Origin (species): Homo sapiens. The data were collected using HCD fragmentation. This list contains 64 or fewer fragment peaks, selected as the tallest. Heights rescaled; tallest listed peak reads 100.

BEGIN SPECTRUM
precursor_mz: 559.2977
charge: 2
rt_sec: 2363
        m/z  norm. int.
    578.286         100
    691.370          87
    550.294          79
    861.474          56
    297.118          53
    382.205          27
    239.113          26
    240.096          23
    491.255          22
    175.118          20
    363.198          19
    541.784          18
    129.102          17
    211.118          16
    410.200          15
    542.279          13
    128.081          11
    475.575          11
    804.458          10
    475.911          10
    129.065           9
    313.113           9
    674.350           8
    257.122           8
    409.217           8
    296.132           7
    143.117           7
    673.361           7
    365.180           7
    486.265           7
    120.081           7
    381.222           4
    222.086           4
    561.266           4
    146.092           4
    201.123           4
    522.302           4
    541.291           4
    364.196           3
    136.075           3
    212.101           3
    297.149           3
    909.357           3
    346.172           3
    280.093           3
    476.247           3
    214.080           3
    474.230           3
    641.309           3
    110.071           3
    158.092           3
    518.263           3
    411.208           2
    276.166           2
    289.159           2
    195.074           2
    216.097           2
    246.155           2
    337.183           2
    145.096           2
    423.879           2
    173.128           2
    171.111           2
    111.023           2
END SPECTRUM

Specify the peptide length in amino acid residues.
10 residues long.

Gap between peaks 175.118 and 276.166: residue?
The gap equals 101.048 and corresponds to threonine (T), which has a residue mass of 101.048.

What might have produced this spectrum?
QQGLLSQSTR, probability 99%

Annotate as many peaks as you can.
- GL-CO internal, 143.117
- y1-NH3+, 158.092
- GL internal, 171.111
- LS-CO internal, 173.128
- y1+, 175.118
- LS internal, 201.123
- SQ internal, 216.097
- b2-H2O+, 239.113
- b2-NH3+, 240.096
- b2+, 257.122
- y2+, 276.166
- b3-H2O+, 296.132
- b3-NH3+, 297.118
- y6-H2O++, 337.183
- y3-NH3+, 346.172
- y3+, 363.198
- b4-H2O+, 409.217
- b4-NH3+, 410.200
- y4-NH3+, 474.230
- y9-H2O++, 486.265
- y4+, 491.255
- b5-H2O+, 522.302
- precursor-H2O++, 550.294
- y5-NH3+, 561.266
- y5+, 578.286
- y6-H2O+, 673.361
- y6-NH3+, 674.350
- y6+, 691.370
- y7+, 804.458
- y8+, 861.474

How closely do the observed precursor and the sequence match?
By calculation the m/z is 559.3016, which means an error of -7.1 ppm.

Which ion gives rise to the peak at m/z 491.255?
m/z 491.255, ion y4+, the last 4 residues (QSTR), charge 1+.

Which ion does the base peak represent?
m/z: 578.286 | Ion: y5+ | Description: the last 5 residues (SQSTR), charge 1+

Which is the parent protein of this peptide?
Polymerase delta-interacting protein 3 (POLDIP3, Q9BY77), residues 37 to 46.